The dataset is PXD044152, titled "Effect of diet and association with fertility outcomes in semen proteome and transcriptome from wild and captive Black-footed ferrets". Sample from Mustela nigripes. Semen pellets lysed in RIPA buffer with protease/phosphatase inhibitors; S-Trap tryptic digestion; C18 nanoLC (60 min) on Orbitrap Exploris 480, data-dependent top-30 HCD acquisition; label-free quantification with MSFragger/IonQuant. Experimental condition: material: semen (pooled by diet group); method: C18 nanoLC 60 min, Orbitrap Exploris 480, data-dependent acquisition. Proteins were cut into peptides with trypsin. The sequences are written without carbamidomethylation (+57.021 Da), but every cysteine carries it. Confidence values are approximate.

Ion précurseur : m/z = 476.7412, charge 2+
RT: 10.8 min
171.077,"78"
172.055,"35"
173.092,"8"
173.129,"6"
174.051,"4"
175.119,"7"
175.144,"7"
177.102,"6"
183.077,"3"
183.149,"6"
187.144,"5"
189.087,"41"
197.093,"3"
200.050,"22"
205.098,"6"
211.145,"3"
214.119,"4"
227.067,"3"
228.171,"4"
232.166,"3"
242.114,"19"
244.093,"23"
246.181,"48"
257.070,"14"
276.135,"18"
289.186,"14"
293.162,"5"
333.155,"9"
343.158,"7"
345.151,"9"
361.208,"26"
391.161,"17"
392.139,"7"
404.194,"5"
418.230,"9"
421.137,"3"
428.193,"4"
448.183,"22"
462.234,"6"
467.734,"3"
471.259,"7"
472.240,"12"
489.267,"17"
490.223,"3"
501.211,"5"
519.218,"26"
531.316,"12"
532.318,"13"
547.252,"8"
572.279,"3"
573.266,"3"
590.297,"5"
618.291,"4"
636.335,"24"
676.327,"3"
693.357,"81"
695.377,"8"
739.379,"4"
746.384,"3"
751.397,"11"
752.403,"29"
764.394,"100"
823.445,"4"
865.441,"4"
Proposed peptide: STAGFQDVK (very high)
Modified residues: none
Chemical formula: C41H65N11O15
Backbone bonds with an ion: 7 of 8
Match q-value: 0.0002
Protein match: A-kinase anchor protein 3 isoform X1 (AKAP3, A0A8U0NL32)
Location: 61-69
Measured neutral mass: 951.468 Da
Order not fixed by the main ion series: V8-K9
Fragment matches: {"b2-H2O": 171.077, "internal TA": 173.092, "internal GF-CO": 177.102, "b2": 189.087, "internal GF": 205.098, "y2-H2O": 228.171, "b3-H2O": 242.114, "internal QD": 244.093, "y2": 246.181, "internal FQ": 276.135, "internal GFQ": 333.155, "y3": 361.208, "internal FQD": 391.161, "internal AGFQ": 404.194, "internal GFQD": 448.183, "precursor-H2O²⁺": 467.734, "y4-H2O": 471.259, "y4-NH3": 472.240, "y4": 489.267, "y5": 636.335, "y6-NH3": 676.327, "y6": 693.357, "y7-H2O": 746.384, "y7": 764.394, "y8": 865.441}